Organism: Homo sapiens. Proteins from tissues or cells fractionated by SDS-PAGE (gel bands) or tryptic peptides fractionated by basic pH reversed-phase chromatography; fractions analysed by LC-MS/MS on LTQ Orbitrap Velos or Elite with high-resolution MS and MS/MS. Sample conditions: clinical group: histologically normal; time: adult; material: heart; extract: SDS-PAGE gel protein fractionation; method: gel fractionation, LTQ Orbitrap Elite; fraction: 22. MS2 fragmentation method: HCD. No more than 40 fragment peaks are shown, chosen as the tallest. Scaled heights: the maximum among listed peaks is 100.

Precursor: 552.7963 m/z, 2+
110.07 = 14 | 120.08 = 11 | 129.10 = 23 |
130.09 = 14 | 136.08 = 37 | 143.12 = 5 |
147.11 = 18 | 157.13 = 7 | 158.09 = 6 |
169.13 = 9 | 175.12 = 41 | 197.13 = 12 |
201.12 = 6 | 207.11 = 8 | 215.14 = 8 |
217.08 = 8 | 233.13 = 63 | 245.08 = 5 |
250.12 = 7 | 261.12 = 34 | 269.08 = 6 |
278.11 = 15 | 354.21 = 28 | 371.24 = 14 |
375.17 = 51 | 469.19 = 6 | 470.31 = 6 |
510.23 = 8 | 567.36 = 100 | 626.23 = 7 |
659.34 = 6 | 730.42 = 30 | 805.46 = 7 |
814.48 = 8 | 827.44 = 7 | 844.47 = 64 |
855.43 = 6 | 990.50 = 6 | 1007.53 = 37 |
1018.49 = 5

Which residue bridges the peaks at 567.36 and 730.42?
The gap is 163.06, which matches tyrosine (Y), residue mass 163.06.

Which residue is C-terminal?
R (arginine).

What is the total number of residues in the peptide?
Peptide length = 9 residues.

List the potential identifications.
PYNYPVPVR
Reliability: very high

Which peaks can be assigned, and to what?
Imm-Y at 136.08, y1-NH3 at 158.09, internal PV-CO at 169.13, y1 at 175.12, internal PV at 197.13, a2 at 233.13, internal YN-CO at 250.12, b2 at 261.12, internal YN at 278.11, y3-NH3 at 354.21, y3 at 371.24, b3 at 375.17, y4 at 470.31, y5 at 567.36, y6 at 730.42, y7-NH3 at 827.44, y7 at 844.47, y8-NH3 at 990.50, y8 at 1007.53

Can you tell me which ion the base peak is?
m/z 567.36 is due to y5, that is, the last 5 residues (PVPVR), charge 1+.